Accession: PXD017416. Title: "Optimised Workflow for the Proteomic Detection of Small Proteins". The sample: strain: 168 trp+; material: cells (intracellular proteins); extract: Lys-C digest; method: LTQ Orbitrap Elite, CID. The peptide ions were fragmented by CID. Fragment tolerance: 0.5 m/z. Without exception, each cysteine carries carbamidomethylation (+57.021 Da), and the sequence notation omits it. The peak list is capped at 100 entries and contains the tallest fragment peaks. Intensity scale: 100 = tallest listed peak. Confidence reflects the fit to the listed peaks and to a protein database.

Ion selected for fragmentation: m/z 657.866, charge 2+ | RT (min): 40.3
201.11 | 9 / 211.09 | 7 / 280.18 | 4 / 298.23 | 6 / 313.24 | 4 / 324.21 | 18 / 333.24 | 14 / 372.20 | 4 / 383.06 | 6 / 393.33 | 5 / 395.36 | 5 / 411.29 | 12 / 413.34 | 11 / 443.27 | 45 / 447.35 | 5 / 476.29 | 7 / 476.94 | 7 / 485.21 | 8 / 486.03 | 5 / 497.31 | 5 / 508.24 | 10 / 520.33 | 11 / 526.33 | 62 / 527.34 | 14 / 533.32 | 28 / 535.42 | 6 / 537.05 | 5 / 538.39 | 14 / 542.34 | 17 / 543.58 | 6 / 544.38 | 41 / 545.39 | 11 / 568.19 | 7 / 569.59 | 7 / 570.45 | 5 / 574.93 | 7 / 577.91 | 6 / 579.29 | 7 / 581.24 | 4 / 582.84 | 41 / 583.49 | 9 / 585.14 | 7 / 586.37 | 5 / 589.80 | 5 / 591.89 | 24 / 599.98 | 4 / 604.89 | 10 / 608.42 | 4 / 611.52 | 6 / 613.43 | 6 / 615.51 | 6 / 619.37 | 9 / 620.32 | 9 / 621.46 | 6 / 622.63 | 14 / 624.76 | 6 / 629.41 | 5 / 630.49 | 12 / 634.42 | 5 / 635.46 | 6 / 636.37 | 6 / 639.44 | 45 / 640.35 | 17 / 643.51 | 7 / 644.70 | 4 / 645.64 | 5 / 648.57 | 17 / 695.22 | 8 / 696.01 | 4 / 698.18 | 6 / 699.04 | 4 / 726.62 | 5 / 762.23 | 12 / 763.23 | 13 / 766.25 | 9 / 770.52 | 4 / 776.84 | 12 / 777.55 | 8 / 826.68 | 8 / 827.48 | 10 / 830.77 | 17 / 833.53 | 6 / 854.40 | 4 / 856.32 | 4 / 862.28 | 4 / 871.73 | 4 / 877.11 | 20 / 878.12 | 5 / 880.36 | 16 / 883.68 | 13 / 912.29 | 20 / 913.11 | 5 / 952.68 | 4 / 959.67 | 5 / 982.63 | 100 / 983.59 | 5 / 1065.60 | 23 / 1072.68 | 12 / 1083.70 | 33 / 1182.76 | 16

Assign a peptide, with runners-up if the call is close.
1. LELEERLVTVN (very strong, 99%)

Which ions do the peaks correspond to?
m/z 982.63: b8
m/z 1083.70: b9
m/z 591.89: b10++
m/z 1065.60: b9-H2O
m/z 542.34: b9++
m/z 1182.76: b10
m/z 333.24: y3
m/z 883.68: b7
m/z 1072.68: y9
m/z 545.39: y5
m/z 485.21: b4
m/z 959.67: y8
m/z 983.59: b8 13C
m/z 770.52: b6

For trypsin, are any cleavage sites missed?
missed=1; after R6.

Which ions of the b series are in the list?
b4, b6, b7, b8, b9 and b10.